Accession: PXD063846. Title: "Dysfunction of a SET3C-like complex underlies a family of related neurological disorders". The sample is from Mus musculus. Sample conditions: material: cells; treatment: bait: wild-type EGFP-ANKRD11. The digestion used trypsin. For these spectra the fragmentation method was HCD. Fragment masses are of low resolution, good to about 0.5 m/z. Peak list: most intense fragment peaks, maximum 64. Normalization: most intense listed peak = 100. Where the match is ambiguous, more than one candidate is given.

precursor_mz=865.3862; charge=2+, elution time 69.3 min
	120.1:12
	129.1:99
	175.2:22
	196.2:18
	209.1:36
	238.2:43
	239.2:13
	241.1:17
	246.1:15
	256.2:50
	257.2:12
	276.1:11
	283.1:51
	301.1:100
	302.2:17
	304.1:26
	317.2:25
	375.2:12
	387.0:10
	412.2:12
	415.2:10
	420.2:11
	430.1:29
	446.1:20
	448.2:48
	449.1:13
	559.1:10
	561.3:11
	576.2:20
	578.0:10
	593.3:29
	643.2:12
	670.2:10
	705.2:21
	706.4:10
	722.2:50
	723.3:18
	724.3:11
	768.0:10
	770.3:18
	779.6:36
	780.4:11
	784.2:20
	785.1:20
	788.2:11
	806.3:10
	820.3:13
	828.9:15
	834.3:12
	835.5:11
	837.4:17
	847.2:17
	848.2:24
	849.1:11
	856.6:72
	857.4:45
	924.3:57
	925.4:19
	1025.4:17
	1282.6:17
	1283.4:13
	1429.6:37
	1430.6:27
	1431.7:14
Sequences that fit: {"DK[Carbamidomethyl]FQETSDEFEAAR": 0.40, "[Carbamidomethyl]-DKFQETSDEFEAAR": 0.40, "D[Carbamidomethyl]KFQETSDEFEAAR": 0.10}
These differ only in where the modification sits.
Taxon: Mus musculus
Precursor neutral mass: 1728.758 Da
Peaks accounted for for the leading candidate: 120.1 imm. F | 175.2 y1 | 246.1 y2 | 283.1 b2-H2O | 301.1 b2 | 317.2 y3 | 420.2 a3 | 430.1 b3-H2O | 446.1 y4 | 448.2 b3 | 449.1 b3 13C | 559.1 b4-NH3 | 576.2 b4 | 578.0 y10^2 | 593.3 y5 | 705.2 b5 | 722.2 y6 | 723.3 y6 13C | 788.2 b6-H2O | 806.3 b6 | 820.3 y7-NH3 | 837.4 y7 | 856.6 precursor-H2O^2 | 924.3 y8 | 925.4 y8 13C | 1025.4 y9 | 1282.6 y11 | 1283.4 y11 13C | 1429.6 y12 | 1430.6 y12 13C